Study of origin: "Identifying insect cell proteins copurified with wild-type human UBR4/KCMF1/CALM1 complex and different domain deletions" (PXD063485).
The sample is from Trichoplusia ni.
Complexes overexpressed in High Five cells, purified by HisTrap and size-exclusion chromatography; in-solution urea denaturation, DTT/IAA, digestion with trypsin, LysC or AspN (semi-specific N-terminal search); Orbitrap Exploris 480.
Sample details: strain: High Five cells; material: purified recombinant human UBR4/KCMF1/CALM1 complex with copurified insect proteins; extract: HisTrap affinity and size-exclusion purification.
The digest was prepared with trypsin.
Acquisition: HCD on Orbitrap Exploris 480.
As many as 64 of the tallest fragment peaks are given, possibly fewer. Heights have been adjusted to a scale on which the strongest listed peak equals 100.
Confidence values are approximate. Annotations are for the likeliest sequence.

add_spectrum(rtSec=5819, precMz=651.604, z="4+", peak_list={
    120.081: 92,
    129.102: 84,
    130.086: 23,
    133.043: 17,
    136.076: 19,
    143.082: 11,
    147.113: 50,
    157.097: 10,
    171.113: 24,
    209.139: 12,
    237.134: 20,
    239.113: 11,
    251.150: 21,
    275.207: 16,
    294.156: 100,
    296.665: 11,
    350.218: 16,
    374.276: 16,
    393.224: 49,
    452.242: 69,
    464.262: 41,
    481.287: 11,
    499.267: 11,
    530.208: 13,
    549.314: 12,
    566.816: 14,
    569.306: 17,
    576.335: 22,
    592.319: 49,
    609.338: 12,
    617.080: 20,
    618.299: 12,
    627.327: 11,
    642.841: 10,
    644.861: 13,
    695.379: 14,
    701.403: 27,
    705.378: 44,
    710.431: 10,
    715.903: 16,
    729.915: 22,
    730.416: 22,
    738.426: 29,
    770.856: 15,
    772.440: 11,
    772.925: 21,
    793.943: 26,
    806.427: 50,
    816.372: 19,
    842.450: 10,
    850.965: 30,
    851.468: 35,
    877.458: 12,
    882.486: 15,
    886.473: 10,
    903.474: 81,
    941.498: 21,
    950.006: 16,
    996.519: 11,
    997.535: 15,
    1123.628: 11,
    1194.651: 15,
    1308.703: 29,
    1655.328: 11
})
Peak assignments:
- a1, 129.102
- y1-17, 130.086
- y1, 147.113
- b1, 157.097
- int. VA, 171.113
- int. HV-28, 209.139
- int. HV, 237.134
- y2, 275.207
- b2, 294.156
- b5^2, 296.665
- y3, 374.276
- b3, 393.224
- y8^2, 452.242
- b4, 464.262
- int. PTESD, 530.208
- y5, 576.335
- b5, 592.319
- b11^2, 609.338
- b12^2, 644.861
- b13^2, 701.403
- y6, 705.378
- b14^2, 729.915
- b14^2+i, 730.416
- b15^2, 793.943
- y7, 806.427
- b16-17^2, 842.450
- b16^2, 850.965
- b16^2+i, 851.468
- b8, 877.458
- y8, 903.474
- b18-17^2, 941.498
- b18^2, 950.006
- y19-18^2, 997.535
Suggested sequence: [Carbamyl]-IHVAQIGDALRALGQNPTESDVKK
How sure: highly likely
Other candidates: -
Mods: carbamylation on the N-terminus
Calculated mass: 2602.3827 Da
Bonds covered: 18 of 23
Protein's organism: Trichoplusia ni